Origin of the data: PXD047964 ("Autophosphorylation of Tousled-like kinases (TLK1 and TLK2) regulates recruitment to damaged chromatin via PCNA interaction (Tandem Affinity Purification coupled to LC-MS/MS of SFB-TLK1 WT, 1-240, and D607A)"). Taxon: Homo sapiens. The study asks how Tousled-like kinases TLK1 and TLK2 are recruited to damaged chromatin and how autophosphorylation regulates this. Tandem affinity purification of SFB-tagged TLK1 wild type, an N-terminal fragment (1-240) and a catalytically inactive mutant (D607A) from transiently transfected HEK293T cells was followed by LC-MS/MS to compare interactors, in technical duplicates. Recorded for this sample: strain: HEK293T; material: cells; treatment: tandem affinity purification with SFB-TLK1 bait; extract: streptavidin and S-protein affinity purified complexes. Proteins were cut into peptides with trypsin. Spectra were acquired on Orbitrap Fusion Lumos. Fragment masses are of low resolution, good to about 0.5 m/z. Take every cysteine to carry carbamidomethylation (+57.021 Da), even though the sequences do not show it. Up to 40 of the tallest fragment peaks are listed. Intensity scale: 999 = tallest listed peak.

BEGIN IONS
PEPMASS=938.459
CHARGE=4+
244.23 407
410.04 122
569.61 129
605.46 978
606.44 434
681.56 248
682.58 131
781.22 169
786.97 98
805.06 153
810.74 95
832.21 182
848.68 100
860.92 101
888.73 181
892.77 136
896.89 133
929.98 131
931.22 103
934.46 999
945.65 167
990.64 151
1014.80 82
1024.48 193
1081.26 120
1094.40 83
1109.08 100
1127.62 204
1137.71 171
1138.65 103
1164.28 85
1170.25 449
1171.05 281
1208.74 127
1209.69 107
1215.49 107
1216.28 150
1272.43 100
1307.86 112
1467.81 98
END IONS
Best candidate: SPQNSHSHSTPSSSVRPN[Deamidated]SPSPTALAFGDHPIVQPK selected as M+1 (less likely, 35%); or SPQN[Deamidated]SHSHSTPSSSVRPNSPSPTALAFGDHPIVQPK selected as M+1 (less likely, 35%); or SPQNSHSHSTPSSSVRPNSPSPTALAFGDHPIVQ[Deamidated]PK selected as M+1 (less likely, 10%); or SPQ[Deamidated]NSHSHSTPSSSVRPNSPSPTALAFGDHPIVQPK selected as M+1 (less likely, 5%); or anything else (less likely, 15%)
Source protein: Serine/threonine-protein kinase tousled-like 1 (TLK1, Q9UKI8); Location: 170-205; Neutral mass: 3749.807 Da (M+1 peak)
What each peak is under the best match: y2 +PK 244.23, y6 681.56, y7++ +H 410.04, y9 +GD 990.64, y10 +F 1137.71, y10++ 569.61, y11 +A 1208.74, y26+++ 896.89, b24++ 1215.49, b24+++ 810.74, b23+++ or y15-H2O++ 786.97, y6 M+1 682.58, y10 M+1 1138.65, y11 M+1 1209.69